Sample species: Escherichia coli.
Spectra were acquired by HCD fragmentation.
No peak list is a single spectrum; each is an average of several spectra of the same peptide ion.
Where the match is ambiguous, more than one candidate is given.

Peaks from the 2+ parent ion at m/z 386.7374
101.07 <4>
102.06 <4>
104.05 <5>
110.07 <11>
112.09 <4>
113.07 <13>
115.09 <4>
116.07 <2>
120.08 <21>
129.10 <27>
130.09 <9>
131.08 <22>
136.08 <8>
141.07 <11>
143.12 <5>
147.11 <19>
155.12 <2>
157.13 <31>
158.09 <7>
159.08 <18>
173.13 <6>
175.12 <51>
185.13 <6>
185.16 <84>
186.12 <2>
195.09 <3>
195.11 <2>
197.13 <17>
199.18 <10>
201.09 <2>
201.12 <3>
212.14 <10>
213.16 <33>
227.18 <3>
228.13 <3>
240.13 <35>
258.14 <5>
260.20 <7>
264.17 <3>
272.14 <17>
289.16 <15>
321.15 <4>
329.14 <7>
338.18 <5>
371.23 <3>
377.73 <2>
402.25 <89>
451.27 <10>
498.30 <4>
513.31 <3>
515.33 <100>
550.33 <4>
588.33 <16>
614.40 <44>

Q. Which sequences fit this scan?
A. GTVIINR (prob. 99%)

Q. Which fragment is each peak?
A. 112.09: imm(R-NH3) | 131.08: a2 | 141.07: b2-H2O | 158.09: y1-NH3 | 159.08: b2 | 173.13: int TV-CO | 175.12: y1 | 185.16: int VI-CO | 199.18: int II-CO | 201.12: int TV | 213.16: int VI | 227.18: int II | 228.13: int IN | 240.13: b3-H2O | 258.14: b3 | 272.14: y2-NH3 | 289.16: y2 | 371.23: b4 | 377.73: p-H2O^2 | 402.25: y3 | 498.30: y4-NH3 | 515.33: y4 | 614.40: y5

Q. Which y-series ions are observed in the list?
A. y1, y2, y3, y4 and y5.

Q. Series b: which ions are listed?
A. b2, b3 and b4.